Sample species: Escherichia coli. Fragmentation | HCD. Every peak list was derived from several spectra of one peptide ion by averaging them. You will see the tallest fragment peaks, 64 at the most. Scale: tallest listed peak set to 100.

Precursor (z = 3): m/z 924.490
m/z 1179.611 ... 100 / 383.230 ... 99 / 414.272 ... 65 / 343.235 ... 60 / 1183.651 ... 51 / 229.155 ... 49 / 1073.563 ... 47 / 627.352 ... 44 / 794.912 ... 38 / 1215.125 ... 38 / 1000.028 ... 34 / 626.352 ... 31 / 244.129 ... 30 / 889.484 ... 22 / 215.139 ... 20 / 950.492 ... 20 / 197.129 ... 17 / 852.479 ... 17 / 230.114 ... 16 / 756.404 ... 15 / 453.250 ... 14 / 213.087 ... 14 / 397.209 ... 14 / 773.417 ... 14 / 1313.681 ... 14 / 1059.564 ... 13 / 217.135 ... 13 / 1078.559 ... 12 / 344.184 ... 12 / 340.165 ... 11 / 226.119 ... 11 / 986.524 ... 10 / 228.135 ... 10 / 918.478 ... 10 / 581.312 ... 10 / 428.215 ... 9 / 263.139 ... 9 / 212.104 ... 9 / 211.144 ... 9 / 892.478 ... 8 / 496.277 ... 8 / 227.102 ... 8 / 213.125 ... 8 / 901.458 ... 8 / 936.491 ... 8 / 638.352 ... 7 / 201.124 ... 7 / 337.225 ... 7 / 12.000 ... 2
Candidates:
- AFRELPGLIADGRDMGTVVFPDAPVK: fairly confident
Calculated mass: 2770.4476 Da
Explained intensity: 56%
Backbone bonds with an ion: 7 of 25
Organism: Escherichia coli
Order not shown by the fragments: A1-D11, G12-D14, M15-V18, P21-D22, P24-K26
Peak labels: 197.129 -> int PV; 201.124 -> int TV; 211.144 -> int LP; 213.087 -> int PD; 229.155 -> y2-NH3; 343.235 -> y3; 397.209 -> int ELPG; 414.272 -> y4; 626.352 -> y6; 756.404 -> b14^2; 773.417 -> y7; 794.912 -> y15^2; 950.492 -> b18^2; 1000.028 -> b19^2; 1073.563 -> b20^2; 1179.611 -> b22^2; 1183.651 -> b11; 1215.125 -> b23^2